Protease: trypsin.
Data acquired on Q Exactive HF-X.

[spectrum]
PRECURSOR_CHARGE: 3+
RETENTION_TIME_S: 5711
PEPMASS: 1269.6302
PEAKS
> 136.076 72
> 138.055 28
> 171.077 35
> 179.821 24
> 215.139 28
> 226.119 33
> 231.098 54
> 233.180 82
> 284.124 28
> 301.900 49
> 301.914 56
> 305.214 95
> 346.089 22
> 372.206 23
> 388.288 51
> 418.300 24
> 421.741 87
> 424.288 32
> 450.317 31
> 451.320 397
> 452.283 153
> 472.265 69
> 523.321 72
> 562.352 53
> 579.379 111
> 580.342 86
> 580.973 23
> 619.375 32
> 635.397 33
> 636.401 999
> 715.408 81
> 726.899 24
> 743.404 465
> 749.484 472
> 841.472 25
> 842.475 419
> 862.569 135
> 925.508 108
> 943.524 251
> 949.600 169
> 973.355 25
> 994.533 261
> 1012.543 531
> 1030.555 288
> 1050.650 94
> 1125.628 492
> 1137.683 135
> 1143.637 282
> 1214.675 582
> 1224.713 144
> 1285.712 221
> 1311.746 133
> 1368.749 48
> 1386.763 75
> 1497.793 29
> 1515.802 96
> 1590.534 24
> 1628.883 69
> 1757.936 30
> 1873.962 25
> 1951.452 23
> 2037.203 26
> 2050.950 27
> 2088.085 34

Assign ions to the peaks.
451.320 y1, 579.379 y2, 636.401 y3, 749.484 y4, 862.569 y5, 949.600 y6, 1050.650 y7, 1137.683 y8, 1224.713 y9, 1311.746 y10, 452.283 b1, 523.321 b2, 580.342 b3, 743.404 b4, 842.475 b5, 943.524 b6, 1030.555 b7, 1143.637 b8, 1214.675 b9, 1285.712 b10, 1386.763 b11, 1515.802 b12, 1628.883 b13, 1757.936 b14, 562.352 y2-NH3, 619.375 y3-NH3, 925.508 b6-H2O, 1012.543 b7-H2O, 1125.628 b8-H2O, 1368.749 b11-H2O, 1497.793 b12-H2O, 424.288 a1, 715.408 a4, 231.098 int(TE), 346.089 int(DDD), 136.076 Y immonium, 305.214 cleaved tag

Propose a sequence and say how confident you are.
[+304.2071]-FAGYVTSIAATELEDDDDDYSSSTSLLGQK[+304.2071]
Estimated probability: 99%

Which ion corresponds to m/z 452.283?
The peak at m/z 452.283 is assigned to b1, which represents the first residue (F), charge 1+.

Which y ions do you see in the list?
y1, y2, y3, y4, y5, y6, y7, y8, y9 and y10.

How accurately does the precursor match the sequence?
The m/z calculates to 1269.6258, so the error is +3.5 ppm.